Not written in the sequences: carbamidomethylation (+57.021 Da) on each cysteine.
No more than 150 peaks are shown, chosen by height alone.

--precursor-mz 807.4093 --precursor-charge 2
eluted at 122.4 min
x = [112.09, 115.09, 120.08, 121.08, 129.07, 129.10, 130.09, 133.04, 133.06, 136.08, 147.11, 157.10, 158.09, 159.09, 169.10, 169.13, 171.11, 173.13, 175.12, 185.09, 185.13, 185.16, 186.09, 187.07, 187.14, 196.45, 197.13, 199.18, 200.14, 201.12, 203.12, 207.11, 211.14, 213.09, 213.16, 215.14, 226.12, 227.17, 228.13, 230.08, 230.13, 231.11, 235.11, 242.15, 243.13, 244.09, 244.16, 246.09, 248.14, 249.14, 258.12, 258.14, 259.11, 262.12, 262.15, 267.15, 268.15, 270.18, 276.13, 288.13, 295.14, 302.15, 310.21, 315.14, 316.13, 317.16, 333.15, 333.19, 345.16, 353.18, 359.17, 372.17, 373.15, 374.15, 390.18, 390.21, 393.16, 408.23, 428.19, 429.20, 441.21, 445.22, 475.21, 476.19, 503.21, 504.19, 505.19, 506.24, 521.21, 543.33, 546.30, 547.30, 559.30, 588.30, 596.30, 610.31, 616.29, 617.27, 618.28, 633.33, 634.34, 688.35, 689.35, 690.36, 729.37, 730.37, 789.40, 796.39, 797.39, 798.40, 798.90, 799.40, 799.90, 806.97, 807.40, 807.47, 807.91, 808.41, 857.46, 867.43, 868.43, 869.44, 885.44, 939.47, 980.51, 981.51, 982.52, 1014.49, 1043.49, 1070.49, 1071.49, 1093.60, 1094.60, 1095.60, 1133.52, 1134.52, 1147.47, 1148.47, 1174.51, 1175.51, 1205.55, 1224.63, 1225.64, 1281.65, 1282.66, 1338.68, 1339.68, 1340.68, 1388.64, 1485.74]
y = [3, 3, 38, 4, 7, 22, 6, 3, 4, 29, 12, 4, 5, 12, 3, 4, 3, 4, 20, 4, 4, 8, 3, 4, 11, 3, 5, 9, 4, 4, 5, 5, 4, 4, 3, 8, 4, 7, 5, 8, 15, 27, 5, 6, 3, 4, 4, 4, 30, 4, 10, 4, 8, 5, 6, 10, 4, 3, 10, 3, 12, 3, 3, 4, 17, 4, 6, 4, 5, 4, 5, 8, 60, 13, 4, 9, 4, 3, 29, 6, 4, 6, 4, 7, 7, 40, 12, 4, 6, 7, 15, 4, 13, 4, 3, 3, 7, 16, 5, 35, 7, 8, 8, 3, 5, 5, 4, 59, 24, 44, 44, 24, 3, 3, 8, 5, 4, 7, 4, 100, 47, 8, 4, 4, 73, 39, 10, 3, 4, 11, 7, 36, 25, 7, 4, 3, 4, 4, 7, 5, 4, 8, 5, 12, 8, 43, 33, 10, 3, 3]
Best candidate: QFGGMLLAYSGVQSR
P(correct): 0.99
Molecular formula: C71H112N20O21S | Precursor error: +0.5 ppm | Matched intensity: 72% | Bonds covered: 13 of 14 | Source protein: Calcium uptake protein 1, mitochondrial (MICU1, A0A671YSS3) | Residues: 340-354 | Species: Sparus aurata
Peak labels: [(867.43, "y8"), (980.51, "y9"), (373.15, "b4-NH3"), (796.39, "y7"), (868.43, "y8+i"), (798.40, "p-H2O^2"), (798.90, "p-H2O^2+i"), (1338.68, "y13"), (504.19, "b5-NH3"), (981.51, "y9+i"), (120.08, "immonium F"), (1093.60, "y10"), (633.33, "y6"), (1339.68, "y13+i"), (248.14, "a2"), (136.08, "immonium Y"), (1094.60, "y10+i"), (797.39, "y7+i"), (799.40, "p-H2O^2+2i"), (129.10, "internal GV-CO"), (175.12, "y1"), (316.13, "b3-NH3"), (617.27, "b6-NH3"), (546.30, "y5"), (374.15, "b4-NH3+i"), (1281.65, "y12"), (505.19, "b5-NH3+i"), (276.13, "b2"), (982.52, "y9+2i"), (258.12, "b2-H2O"), (1340.68, "y13+2i"), (199.18, "internal LL-CO"), (390.21, "y3"), (807.40, "p^2"), (869.44, "y8+2i"), (372.17, "b4-H2O"), (1224.63, "y11"), (1282.66, "y12+i"), (259.11, "b2-NH3"), (1095.60, "y10+2i"), (503.21, "b5-H2O"), (227.17, "internal LL"), (616.29, "b6-H2O"), (262.15, "y2"), (333.15, "b3"), (521.21, "b5"), (207.11, "internal AY-CO"), (1225.64, "y11+i"), (262.12, "internal FGG"), (618.28, "b6-NH3+i"), (359.17, "internal GGML"), (228.13, "internal VQ"), (729.37, "b7-H2O"), (235.11, "internal AY"), (158.09, "y1-NH3"), (121.08, "immonium F+i"), (547.30, "y5+i"), (185.13, "internal LA"), (249.14, "a2+i"), (393.16, "internal FGGM"), (246.09, "internal GGM"), (390.18, "b4"), (315.14, "b3-H2O"), (157.10, "internal GV"), (200.14, "internal VQ-CO"), (1485.74, "y14"), (799.90, "p-H2O^2+3i"), (112.09, "immonium R-NH3"), (302.15, "internal GML")]

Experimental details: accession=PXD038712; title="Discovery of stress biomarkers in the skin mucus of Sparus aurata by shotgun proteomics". Sample origin: Sparus aurata. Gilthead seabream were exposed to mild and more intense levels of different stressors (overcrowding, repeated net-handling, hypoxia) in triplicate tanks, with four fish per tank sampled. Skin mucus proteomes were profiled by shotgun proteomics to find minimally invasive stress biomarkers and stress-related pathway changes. The sample: material: skin mucus; treatment: hypoxia. Enzyme used for proteolysis: trypsin. MS used: Q Exactive.